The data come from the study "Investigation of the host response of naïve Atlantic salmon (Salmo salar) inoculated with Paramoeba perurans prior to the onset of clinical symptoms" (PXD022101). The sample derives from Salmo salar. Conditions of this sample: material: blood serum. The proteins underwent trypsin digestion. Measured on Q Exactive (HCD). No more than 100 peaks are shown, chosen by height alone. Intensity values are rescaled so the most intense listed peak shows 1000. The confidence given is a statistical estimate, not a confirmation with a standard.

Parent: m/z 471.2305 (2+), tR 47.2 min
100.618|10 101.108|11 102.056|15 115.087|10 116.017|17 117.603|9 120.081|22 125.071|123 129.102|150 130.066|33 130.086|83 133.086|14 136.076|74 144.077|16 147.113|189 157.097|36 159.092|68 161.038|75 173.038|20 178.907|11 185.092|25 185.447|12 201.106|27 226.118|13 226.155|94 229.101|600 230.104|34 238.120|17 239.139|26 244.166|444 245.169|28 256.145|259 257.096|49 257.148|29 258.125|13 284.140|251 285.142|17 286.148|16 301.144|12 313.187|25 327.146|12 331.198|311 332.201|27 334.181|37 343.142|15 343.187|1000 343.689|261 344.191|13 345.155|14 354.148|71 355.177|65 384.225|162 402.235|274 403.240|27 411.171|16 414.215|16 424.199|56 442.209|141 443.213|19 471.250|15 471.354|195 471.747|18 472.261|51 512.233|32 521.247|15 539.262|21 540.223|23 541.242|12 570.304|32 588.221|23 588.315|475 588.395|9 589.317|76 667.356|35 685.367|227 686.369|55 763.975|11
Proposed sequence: C[Pyro-carbamidomethyl]LPWASPK
How sure: favoured, 75%
Alternatives: n/a
Observed mass: 940.446 Da
Peak labels:
- 147.113: y1 +K
- 244.166: y2 +P
- 331.198: y3 +S
- 402.235: y4 +A
- 588.315: y5 +W
- 685.367: y6 +P
- 343.187: y6(2+)
- 257.096: b2 +C[Pyro-carbamidomethyl]L
- 354.148: b3 +P
- 540.223: b4 +W
- 129.102: y1-H2O
- 130.086: y1-NH3
- 226.155: y2-H2O
- 313.187: y3-H2O
- 384.225: y4-H2O
- 570.304: y5-H2O
- 667.356: y6-H2O
- 334.181: y6-H2O(2+)
- 116.017: a1
- 229.101: a2
- 512.233: a4
- 157.097: SP-CO internal
- 185.092: SP internal
- 256.145: PW-CO internal
- 258.125: WA internal
- 284.140: PW internal
- 327.146: WAS-H2O internal
- 345.155: WAS internal
- 355.177: PWA internal
- 442.209: PWAS internal
- 539.262: PWASP internal
- 101.108: immonium K
- 159.092: immonium W
- 230.104: a2+i
- 245.169: y2+i
- 257.148: PW-CO internal+i
- 285.142: PW internal+i
- 332.201: y3+i
- 343.689: y6(2+)+i
- 344.191: y6(2+)+2i
- 403.240: y4+i
- 443.213: PWAS internal+i
- 589.317: y5+i
- 686.369: y6+i